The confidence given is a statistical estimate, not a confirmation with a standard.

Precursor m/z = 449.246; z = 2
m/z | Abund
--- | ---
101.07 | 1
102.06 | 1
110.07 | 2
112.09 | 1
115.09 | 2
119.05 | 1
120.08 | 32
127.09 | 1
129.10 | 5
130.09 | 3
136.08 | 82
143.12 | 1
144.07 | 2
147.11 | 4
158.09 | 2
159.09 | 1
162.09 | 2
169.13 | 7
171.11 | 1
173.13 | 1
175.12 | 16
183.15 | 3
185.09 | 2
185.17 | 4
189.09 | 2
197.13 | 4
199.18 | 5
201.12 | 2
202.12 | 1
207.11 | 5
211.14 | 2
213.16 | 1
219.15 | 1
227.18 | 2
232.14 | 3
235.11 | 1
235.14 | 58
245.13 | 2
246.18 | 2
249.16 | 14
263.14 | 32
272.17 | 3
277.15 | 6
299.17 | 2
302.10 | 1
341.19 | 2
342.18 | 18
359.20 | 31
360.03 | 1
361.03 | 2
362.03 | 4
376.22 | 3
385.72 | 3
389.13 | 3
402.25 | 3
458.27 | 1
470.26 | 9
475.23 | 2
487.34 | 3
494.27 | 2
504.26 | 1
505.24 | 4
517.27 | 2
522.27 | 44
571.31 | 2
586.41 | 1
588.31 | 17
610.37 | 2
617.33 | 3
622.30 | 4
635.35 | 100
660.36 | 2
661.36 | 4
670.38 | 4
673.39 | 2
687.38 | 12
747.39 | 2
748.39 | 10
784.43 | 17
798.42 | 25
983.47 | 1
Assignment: VYLYPSR, probability 0.99
Modified residues: none | Molecular formula: C43H64N10O11 | Calculated mass: 896.4756 Da | Matched intensity: 65% | Bond coverage: 5 of 6 | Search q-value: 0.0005 | Protein: 60S ribosomal protein L35A, putative (Tb04.1H19.150, Q584G9) | Protein's organism: Trypanosoma brucei | Order taken from the database: P5-S6
Identified fragments: 112.09 (Imm-R-NH3), 136.08 (Imm-Y), 158.09 (y1-NH3), 175.12 (y1), 185.09 (int(PS)), 235.14 (a2), 249.16 (int(YL-CO)), 263.14 (b2), 277.15 (int(YL)), 341.19 (y3-H2O), 342.18 (y3-NH3), 359.20 (y3), 376.22 (b3), 504.26 (y4-H2O), 505.24 (y4-NH3), 522.27 (y4), 635.35 (y5), 798.42 (y6)

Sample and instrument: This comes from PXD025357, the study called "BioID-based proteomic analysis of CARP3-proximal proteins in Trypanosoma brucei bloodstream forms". Taxon: Trypanosoma brucei. Sample details: material: cells; time: bloodstream form. Peptides were generated by digestion with trypsin. Measurements were performed with Q Exactive as the instrument. Fragments with a clear isotope pattern were recalculated as singly charged ions.